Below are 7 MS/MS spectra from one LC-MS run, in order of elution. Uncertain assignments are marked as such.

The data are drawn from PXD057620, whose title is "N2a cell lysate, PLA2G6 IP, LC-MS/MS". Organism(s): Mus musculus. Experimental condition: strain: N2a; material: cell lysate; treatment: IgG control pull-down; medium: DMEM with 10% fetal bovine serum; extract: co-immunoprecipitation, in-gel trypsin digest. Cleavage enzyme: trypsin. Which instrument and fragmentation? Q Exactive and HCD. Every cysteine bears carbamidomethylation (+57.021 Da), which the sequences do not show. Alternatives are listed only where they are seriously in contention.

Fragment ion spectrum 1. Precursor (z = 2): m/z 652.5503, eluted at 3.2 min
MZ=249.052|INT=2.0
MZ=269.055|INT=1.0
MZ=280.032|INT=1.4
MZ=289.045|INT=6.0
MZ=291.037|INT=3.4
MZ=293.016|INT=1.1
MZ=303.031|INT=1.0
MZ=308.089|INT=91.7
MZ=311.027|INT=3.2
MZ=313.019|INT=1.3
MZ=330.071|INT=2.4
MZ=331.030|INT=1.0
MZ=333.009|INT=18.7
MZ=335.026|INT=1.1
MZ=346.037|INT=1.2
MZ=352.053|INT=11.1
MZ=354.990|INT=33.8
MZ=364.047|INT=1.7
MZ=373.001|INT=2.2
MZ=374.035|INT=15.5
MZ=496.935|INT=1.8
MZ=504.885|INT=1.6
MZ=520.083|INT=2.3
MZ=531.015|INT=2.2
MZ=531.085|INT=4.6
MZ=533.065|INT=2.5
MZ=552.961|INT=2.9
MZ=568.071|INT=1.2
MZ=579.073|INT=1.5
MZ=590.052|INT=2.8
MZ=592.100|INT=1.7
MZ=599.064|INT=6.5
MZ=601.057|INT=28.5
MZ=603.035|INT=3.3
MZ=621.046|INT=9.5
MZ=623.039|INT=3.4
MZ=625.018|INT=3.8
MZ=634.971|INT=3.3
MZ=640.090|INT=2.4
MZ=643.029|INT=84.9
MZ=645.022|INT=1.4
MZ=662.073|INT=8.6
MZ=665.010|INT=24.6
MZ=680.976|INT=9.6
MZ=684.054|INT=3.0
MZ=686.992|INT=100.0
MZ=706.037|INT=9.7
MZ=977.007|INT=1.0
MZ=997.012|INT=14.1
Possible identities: no reliable match
Neutral mass: 1303.086 Da

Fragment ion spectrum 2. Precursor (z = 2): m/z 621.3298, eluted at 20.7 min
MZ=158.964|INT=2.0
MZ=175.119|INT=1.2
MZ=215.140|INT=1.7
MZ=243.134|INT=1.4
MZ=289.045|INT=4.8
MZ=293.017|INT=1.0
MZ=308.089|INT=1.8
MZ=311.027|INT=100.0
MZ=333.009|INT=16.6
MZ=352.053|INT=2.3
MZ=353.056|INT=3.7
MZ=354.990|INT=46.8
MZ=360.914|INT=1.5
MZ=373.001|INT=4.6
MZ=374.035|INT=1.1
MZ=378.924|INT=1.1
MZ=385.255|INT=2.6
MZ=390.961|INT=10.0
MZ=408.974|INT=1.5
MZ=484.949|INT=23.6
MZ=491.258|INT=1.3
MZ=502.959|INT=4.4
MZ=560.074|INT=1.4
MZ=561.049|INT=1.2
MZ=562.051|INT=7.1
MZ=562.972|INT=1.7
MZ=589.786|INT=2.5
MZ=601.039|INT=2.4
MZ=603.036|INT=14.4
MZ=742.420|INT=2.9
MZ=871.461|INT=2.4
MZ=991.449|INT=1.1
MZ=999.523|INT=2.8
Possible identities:
  LEQETQQPLR: 90%
Explained intensity: 6%
Protein: Nestin (Nes, Q6P5H2)
Neutral mass: 1240.645 Da
Peak identities:
175.119 → y1
215.140 → a2
243.134 → b2
385.255 → y3
491.258 → y8-H2O++
742.420 → y6
871.461 → y7
999.523 → y8

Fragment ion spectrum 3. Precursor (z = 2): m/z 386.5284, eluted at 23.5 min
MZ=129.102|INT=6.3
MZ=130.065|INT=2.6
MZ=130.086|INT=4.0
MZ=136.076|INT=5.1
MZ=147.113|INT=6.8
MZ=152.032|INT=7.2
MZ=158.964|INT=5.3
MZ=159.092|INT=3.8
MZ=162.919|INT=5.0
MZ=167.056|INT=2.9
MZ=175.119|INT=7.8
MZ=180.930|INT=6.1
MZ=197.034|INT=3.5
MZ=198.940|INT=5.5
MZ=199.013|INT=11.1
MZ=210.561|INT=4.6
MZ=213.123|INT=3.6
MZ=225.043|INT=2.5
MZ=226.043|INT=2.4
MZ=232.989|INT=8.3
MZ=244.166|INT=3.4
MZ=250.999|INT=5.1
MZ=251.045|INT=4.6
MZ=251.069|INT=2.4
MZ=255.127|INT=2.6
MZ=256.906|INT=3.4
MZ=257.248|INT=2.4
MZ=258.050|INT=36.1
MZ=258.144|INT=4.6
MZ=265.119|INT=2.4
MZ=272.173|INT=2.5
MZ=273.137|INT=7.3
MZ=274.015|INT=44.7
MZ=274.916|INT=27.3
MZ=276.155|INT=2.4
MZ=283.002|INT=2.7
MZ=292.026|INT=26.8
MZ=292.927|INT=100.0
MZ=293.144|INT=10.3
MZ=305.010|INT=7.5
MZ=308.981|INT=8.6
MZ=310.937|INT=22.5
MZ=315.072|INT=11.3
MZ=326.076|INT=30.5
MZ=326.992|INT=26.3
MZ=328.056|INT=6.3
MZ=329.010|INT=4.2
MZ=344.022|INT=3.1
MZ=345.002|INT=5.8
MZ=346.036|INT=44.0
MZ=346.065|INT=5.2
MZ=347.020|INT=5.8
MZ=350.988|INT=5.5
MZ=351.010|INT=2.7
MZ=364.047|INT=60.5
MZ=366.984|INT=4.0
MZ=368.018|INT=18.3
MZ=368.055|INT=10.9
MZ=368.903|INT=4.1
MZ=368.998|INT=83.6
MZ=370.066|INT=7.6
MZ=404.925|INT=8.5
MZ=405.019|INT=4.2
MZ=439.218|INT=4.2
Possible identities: no confident match
Neutral mass: 771.042 Da

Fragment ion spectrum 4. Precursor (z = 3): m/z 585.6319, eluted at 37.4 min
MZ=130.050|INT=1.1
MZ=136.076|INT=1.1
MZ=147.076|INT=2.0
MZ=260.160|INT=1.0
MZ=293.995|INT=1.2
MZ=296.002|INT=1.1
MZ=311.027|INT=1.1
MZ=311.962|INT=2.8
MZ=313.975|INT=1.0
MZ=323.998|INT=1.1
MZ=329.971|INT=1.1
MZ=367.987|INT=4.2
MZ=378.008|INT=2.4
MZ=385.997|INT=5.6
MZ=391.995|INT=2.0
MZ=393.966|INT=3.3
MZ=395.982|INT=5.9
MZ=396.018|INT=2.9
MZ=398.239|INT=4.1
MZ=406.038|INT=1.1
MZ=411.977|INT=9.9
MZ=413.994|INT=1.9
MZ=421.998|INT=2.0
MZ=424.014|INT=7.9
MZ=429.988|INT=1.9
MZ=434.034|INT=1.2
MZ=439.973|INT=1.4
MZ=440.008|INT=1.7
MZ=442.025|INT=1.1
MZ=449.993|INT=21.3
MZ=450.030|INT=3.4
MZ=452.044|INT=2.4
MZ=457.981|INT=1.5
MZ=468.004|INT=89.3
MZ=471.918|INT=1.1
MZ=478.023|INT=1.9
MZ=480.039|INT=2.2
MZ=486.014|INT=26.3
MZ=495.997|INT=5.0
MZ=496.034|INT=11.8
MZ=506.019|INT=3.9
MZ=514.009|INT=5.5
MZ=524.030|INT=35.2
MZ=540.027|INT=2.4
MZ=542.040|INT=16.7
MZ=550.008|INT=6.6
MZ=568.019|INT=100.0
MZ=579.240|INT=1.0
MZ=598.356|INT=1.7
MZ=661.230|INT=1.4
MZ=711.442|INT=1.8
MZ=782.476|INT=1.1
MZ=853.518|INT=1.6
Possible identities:
  TEEDEGLQAALTVPGPK: 90%
Explained intensity: 3%
Protein: Nestin (Nes, Q6P5H2)
Neutral mass: 1753.874 Da
Peak identities:
398.239 → y4
598.356 → y6
661.230 → b6
711.442 → y7
782.476 → y8
853.518 → y9

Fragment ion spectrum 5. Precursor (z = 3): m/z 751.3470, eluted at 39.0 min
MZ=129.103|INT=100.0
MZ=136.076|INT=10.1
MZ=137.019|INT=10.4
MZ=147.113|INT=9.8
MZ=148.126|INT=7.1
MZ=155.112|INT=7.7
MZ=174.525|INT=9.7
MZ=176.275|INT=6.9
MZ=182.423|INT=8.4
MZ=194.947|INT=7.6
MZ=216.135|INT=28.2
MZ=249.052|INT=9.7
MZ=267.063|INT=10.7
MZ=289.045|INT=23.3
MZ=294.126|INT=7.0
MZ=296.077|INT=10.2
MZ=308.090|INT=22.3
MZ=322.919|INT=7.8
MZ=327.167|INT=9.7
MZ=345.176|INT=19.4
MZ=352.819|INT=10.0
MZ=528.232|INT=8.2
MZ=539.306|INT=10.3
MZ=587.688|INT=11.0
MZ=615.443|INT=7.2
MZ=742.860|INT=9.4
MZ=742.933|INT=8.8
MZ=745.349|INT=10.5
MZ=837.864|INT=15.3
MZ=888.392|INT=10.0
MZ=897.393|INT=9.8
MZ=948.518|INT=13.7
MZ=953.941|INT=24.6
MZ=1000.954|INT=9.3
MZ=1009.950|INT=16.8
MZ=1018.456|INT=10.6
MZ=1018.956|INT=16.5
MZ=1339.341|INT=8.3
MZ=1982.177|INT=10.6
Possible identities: none found
Neutral mass: 2251.019 Da

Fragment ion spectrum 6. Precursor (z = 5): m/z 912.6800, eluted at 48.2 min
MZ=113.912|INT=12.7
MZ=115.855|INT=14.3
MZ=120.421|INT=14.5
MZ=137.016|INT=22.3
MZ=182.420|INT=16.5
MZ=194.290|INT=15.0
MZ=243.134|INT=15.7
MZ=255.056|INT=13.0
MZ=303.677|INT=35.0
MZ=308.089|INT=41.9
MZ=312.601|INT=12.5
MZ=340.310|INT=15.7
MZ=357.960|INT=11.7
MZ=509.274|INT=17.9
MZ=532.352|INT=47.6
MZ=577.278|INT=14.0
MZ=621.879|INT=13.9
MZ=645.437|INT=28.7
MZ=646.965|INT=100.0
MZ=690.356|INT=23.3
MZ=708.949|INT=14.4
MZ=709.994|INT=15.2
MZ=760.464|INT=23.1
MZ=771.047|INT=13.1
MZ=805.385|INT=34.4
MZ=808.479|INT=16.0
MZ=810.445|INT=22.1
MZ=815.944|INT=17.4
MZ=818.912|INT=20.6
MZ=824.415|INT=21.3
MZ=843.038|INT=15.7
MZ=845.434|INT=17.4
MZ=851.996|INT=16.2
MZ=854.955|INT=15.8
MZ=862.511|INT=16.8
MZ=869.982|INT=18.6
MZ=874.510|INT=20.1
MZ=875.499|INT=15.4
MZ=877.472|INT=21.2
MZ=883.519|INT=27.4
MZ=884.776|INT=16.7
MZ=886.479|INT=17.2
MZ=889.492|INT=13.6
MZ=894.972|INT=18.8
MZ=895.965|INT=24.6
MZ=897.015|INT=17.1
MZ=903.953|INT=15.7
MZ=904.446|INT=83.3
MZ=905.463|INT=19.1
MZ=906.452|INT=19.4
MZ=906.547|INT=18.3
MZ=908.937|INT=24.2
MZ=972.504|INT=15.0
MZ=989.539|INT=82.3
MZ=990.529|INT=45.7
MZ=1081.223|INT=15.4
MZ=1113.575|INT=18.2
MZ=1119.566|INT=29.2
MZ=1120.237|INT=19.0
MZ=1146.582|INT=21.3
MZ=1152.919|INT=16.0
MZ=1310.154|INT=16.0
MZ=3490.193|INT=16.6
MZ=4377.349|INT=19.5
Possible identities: unidentified
Neutral mass: 4558.364 Da

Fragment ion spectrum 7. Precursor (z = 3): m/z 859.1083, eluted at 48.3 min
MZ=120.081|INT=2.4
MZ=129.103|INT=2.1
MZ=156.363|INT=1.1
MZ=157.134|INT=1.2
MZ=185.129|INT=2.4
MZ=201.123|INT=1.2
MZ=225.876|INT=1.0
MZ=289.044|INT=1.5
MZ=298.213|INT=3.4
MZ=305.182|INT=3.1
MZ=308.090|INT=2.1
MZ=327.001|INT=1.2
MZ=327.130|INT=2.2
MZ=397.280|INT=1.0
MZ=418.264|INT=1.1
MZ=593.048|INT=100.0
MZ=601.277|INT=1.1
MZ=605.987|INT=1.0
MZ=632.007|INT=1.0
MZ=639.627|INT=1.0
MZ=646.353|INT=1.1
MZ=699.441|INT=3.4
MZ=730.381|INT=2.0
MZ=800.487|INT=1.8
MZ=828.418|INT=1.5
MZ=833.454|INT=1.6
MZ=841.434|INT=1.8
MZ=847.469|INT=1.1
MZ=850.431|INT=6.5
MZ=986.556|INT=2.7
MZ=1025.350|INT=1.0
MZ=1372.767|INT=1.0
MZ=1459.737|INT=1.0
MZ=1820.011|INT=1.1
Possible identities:
  ALIVFGAEVDTPNDFGETPALIASK: 90%
Explained intensity: 18%
Protein: 85/88 kDa calcium-independent phospholipase A2 (Pla2g6, P97819)
Neutral mass: 2574.303 Da
Peak identities:
120.081 → imm(F)
129.103 → y1-H2O
157.134 → a2
185.129 → b2
201.123 → y4-NH3++
298.213 → b3
305.182 → y3
397.280 → b4
418.264 → y4
699.441 → y7
730.381 → y14++
800.487 → y8
986.556 → y10
1459.737 → y14